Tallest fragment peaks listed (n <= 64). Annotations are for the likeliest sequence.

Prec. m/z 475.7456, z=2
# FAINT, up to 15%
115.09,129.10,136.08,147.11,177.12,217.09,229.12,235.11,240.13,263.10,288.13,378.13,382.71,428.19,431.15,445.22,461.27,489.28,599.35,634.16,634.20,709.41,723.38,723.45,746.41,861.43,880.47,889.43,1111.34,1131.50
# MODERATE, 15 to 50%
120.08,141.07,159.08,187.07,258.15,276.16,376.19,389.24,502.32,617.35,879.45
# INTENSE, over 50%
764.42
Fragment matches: 147.11 y1; 276.16 y2; 389.24 y3; 502.32 y4; 617.35 y5; 764.42 y6; 382.71 y6^2; 879.45 y7; 187.07 b2; 258.15 y2-H2O; 599.35 y5-H2O; 746.41 y6-H2O; 861.43 y7-H2O; 431.15 b4-H2O; 159.08 a2; 229.12 internal DL; 263.10 internal DF; 376.19 internal FDL; 378.13 internal DFD; 120.08 F immonium
Proposed sequence: ADFDLLEK [99%]
PTMs: none
Elemental formula: C43H67N9O15
Calculated mass: 949.4757 Da
Error: +1.0 ppm
Share of listed intensity explained: 77%
Bond coverage: 7 of 7
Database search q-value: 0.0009
Taxon: Cicer arietinum
Observed mass: 949.477 Da
Residues the ladder does not order: none

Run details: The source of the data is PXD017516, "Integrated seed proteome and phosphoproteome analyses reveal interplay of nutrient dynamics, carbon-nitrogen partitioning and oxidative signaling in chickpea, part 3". Source organism: Cicer arietinum. Phosphoproteome study of chickpea seeds across three sequential developmental phases (nutrient synthesis, accumulation and utilization), spanning the photoheterotrophic developing seed to mature and germinating seeds. TiO2-enriched phosphopeptides from each phase were analysed in triplicate. The enzyme used for digestion was trypsin. The instrument in this experiment was TripleTOF 6600.